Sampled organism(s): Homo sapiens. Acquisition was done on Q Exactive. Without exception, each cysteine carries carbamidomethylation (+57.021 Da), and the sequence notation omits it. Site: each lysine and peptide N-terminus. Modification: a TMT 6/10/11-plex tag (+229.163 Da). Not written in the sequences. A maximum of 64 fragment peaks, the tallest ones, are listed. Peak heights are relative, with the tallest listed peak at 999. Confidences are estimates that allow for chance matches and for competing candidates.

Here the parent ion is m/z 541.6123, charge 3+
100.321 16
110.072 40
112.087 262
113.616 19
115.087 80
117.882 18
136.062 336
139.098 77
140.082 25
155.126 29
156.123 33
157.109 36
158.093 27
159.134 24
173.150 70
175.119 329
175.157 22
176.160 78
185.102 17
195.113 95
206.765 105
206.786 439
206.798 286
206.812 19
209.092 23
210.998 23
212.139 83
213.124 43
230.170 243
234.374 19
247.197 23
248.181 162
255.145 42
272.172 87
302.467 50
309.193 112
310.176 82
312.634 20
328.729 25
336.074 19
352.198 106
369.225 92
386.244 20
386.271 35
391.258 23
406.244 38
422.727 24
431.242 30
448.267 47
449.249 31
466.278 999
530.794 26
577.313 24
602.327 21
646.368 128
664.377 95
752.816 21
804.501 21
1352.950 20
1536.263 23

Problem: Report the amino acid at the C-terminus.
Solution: R = arginine.

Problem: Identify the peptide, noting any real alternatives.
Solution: RRRT[+79.9663]PT[+79.9663]PPPR [99%]

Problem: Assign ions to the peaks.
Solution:
112.087 Imm-R-NH3
157.109 y1-H2O
158.093 y1-NH3
175.119 y1
230.170 cleaved tag
255.145 y2-NH3
272.172 y2
352.198 y3-NH3
369.225 y3
386.271 b1
391.258 b4-H3PO4++
431.242 b4-H2O++
448.267 y4-H2O
449.249 y4-NH3
466.278 y4
646.368 y6-H3PO4

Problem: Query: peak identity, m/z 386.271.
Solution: m/z 386.271 represents b1, namely the first residue (R), charge 1+.